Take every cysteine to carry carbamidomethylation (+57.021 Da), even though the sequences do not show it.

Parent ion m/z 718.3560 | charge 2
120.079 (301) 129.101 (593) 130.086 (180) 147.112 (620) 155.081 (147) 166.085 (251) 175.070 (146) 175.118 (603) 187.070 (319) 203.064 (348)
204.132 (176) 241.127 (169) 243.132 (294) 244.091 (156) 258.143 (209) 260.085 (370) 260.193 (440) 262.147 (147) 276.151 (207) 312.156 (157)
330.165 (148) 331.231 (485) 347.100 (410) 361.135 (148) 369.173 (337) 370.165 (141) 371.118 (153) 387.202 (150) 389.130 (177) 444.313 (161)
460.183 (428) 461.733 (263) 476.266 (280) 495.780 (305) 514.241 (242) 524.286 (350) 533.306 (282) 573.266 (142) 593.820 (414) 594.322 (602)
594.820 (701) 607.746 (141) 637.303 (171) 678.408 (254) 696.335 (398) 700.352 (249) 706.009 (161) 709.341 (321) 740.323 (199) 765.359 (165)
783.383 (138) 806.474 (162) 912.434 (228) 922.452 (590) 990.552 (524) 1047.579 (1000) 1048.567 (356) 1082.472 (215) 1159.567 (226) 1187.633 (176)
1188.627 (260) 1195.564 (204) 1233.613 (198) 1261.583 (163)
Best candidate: SDGEGPSQYAIALK
Match confidence: high
Mods: none; Error: -1.1 ppm; Cleavages seen: 10 of 13; Source protein: CID domain-containing protein (cids-2, A5Z2V1); Order not fixed by the main ion series: S1-D2, P6-S7, Y9-A10
Peak labels:
129.101 y1-H2O
130.086 y1-NH3
147.112 y1
175.070 a2
203.064 b2
244.091 int. GEG
260.085 b3
260.193 y2
331.231 y3
361.135 a4
371.118 b4-H2O
389.130 b4
444.313 y4
495.780 y9²⁺
524.286 y10²⁺
678.408 y6
709.341 precursor-H2O²⁺
806.474 y7
990.552 y9
1047.579 y10
1159.567 y11-NH3
1233.613 y12

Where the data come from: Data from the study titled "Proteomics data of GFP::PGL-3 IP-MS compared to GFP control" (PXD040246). Organism(s): Caenorhabditis elegans. Sample details: material: embryos; treatment: heat stress (26 °C); extract: GFP-Trap immunoprecipitation. The protease used was trypsin. Instrument: Orbitrap Exploris 480, HCD.